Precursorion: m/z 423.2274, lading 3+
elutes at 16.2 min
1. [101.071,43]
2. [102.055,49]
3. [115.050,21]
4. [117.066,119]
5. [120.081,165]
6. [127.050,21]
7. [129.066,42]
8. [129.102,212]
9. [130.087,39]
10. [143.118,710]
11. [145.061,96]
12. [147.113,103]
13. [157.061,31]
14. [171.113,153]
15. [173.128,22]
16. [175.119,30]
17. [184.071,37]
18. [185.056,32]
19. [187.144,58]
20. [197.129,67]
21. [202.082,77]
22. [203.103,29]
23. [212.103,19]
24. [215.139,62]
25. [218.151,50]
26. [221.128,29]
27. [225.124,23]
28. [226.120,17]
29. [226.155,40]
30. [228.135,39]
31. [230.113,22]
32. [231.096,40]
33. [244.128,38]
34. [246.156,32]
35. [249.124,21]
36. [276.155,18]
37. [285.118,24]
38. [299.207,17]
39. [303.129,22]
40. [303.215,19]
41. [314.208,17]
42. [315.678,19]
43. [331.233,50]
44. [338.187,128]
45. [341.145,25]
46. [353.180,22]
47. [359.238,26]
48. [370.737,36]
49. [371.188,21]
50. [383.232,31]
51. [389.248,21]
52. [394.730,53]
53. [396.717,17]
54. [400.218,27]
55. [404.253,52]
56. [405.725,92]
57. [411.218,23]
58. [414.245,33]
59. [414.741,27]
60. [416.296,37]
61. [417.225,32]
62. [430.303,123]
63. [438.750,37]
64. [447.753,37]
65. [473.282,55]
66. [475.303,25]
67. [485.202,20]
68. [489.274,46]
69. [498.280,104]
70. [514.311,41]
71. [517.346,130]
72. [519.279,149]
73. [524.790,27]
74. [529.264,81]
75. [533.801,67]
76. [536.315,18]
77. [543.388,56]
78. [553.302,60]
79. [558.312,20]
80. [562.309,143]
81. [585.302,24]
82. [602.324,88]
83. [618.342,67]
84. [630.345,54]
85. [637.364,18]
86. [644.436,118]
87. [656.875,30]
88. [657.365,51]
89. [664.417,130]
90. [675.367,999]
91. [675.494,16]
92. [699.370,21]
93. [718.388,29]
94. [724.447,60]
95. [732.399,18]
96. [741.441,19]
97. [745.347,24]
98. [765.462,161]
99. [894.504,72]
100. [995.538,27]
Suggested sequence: GSGATETFTIRK 0.99
Modified residues: none
Molecular formula: C54H90N16O19
Share of listed intensity explained: 31%
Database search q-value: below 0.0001
Protein match: Large ribosomal subunit protein bL19 (rplS, F0RFA7)
Location: 53-64
Organism: Cellulophaga lytica
Observed mass: 1266.660 Da
Residues the ladder does not order: G1-S2
Fragment assignments: 147.113 y1 +K, 303.215 y2 +R, 416.296 y3 +I, 517.346 y4 +T, 664.417 y5 +F, 765.462 y6 +T, 383.232 y6++, 894.504 y7 +E, 447.753 y7++, 498.280 y8++ +T, 533.801 y9++ +A, 562.309 y10++ +G, 145.061 b2 +GS, 202.082 b3 +G, 129.102 y1-H2O, 130.087 y1-NH3, 438.750 y7-H2O++, 489.274 y8-H2O++, 524.790 y9-H2O++, 553.302 y10-H2O++, 127.050 b2-H2O, 184.071 b3-H2O, 485.202 b6-H2O, 117.066 a2, 417.225 p-H2O+++, 212.103 internal GAT-H2O, 230.113 internal GAT, 102.055 imm. E, 120.081 imm. F
Apparently also in the isolation window: SNTIVLAK, charge 2, m/z 423.26; its peaks: 218.151 y2, 303.129 b3, 331.233 y3, 430.303 y4, 543.388 y5, 644.436 y6

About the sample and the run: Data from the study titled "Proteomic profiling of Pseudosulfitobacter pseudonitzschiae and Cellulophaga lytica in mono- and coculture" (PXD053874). Species listed for the study: Cellulophaga lytica and Pseudosulfitobacter pseudonitzschiae. Protease: trypsin. Spectra were acquired by HCD fragmentation; the instrument was Orbitrap Exploris 480.